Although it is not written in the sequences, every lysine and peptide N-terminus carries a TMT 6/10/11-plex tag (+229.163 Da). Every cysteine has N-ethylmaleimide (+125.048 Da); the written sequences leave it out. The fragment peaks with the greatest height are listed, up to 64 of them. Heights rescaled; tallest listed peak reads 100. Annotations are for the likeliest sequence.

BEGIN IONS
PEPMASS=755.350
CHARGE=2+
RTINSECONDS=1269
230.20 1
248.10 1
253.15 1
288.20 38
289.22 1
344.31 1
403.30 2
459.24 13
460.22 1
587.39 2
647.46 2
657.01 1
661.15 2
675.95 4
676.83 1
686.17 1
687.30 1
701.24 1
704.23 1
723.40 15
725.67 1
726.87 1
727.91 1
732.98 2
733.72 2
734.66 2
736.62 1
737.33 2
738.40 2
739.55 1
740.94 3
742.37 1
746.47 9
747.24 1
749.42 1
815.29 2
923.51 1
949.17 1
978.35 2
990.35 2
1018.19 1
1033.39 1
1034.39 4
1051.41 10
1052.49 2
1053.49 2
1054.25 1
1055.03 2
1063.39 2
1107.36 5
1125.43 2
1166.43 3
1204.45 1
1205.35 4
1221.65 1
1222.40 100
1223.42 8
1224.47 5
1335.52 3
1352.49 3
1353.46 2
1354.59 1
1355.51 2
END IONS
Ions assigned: y2 at 288.20 | y7 at 1051.41 | y8 at 1166.43 | b2 at 459.24 | b4 at 815.29 | b6 at 1107.36 | b7 at 1222.40 | b8 at 1335.52 | y7-NH3 at 1034.39 | b7-NH3 at 1205.35 | precursor-H2O++ at 746.47 | b2 M+1 at 460.22 | y7 M+1 at 1052.49 | b7 M+1 at 1223.42
Candidate sequences:
- NDQCYEDIR (99%)
PTMs: only the fixed ones; Molecular formula: C60[13C]4H97N16[15N]O23S; Cleavages seen: 6 of 8; Organism: Mus musculus; Measured neutral mass: 1508.685 Da

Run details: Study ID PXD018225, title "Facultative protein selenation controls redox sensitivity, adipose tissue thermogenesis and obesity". organism=Mus musculus. The proteins underwent trypsin digestion. The instrument in this experiment was LTQ Orbitrap Velos; ions were fragmented by CID. Fragment m/z values are accurate only to about 0.5.